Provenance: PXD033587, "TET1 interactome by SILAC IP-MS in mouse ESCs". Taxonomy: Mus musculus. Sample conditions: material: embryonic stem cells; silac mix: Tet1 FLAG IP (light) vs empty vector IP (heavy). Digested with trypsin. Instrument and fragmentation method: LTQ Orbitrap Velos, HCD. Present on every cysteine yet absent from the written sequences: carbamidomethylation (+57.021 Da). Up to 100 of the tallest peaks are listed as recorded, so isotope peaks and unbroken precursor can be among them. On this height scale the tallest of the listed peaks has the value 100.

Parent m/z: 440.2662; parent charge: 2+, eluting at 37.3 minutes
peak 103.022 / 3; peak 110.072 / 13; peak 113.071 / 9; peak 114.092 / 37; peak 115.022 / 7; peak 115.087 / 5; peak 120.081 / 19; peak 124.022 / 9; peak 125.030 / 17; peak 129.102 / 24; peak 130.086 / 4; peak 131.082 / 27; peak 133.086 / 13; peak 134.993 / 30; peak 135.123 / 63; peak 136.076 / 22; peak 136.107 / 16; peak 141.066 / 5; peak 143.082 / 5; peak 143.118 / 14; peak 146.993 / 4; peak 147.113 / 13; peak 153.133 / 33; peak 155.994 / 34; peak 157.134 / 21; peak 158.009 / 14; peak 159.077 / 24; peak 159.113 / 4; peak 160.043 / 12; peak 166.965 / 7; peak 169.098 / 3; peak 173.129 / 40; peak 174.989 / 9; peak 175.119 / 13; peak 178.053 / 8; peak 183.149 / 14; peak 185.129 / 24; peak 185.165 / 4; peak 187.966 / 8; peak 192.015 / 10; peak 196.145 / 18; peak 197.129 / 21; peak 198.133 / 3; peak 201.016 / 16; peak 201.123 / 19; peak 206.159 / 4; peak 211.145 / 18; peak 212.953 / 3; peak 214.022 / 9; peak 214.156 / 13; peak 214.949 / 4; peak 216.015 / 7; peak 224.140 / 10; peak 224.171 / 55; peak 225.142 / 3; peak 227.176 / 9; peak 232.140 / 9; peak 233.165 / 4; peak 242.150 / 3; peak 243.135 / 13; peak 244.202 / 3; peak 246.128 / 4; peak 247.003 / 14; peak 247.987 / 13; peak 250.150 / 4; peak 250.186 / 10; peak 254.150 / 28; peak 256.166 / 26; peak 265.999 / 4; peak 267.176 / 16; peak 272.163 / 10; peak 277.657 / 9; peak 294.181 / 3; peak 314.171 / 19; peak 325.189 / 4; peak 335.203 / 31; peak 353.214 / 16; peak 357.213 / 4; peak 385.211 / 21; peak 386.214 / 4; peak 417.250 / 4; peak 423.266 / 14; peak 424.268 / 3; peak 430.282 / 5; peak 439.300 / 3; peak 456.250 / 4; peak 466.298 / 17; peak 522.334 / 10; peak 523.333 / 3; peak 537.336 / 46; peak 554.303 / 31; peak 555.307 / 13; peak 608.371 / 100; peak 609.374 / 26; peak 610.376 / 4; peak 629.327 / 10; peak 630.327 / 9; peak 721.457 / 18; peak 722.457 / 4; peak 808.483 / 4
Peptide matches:
  ASIAALEAK[Label:13C(6)] - very high
Chemical formula: C32[13C]6H68N10O13
Calculated monoisotopic mass: 878.5169 Da
Precursor mass error: +1.1 ppm
Bond coverage: 8 of 8
From protein: Myosin-9 (Myh9, Q8VDD5)
Protein positions: 1807-1815
Observed mass: 878.518 Da
Explained peaks: 153.133 (y1 +K[Label:13C(6)]); 224.171 (y2 +A); 353.214 (y3 +E); 466.298 (y4 +L); 537.336 (y5 +A); 608.371 (y6 +A); 721.457 (y7 +I); 808.483 (y8 +S); 159.077 (b2 +AS); 272.163 (b3 +I); 135.123 (y1-H2O); 136.107 (y1-NH3); 206.159 (y2-H2O); 335.203 (y3-H2O); 141.066 (b2-H2O); 254.150 (b3-H2O); 325.189 (b4-H2O); 131.082 (a2); 256.166 (int IAA); 314.171 (int ALE); 385.211 (int AALE); 386.214 (int AALE isotope); 609.374 (y6 isotope); 610.376 (y6 2nd isotope); 722.457 (y7 isotope)